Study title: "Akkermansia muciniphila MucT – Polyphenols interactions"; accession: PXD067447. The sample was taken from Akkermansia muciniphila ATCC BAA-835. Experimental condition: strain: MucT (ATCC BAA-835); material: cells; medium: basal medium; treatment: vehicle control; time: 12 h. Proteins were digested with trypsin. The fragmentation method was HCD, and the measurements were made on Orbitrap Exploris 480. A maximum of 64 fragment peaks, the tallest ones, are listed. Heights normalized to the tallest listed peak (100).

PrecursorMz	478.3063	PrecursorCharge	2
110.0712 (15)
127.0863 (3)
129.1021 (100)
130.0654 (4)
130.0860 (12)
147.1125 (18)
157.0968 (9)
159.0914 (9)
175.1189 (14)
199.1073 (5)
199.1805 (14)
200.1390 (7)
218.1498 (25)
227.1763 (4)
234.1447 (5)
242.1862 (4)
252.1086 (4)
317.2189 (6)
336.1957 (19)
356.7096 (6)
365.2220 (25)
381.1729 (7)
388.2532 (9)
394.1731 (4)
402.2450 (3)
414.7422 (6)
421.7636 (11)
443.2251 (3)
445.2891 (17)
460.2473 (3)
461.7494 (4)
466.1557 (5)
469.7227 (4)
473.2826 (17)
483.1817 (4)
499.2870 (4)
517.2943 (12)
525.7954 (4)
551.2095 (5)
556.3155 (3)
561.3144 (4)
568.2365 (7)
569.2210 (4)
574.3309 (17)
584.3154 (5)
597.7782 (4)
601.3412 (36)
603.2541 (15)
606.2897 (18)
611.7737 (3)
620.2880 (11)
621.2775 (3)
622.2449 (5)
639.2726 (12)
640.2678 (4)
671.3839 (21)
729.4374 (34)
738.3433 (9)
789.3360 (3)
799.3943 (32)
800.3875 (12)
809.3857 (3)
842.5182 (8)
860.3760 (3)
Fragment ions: y1 = 175.1189; y3 = 402.2450; y4 = 473.2826; y5 = 601.3412; y6 = 729.4374; y6++ = 365.2220; y7 = 842.5182; y7++ = 421.7636; b2 = 227.1763; y5-NH3 = 584.3154; y6-NH3++ = 356.7096; a2 = 199.1805
Putative peptide: ILKQAINR
Match confidence: 0.99
Precursor mass error: +0.6 ppm | Backbone bonds with an ion: 6 of 7 | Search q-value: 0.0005 | Protein match: Uncharacterized protein (Amuc_0352, B2UMY5) | Observed mass: 954.598 Da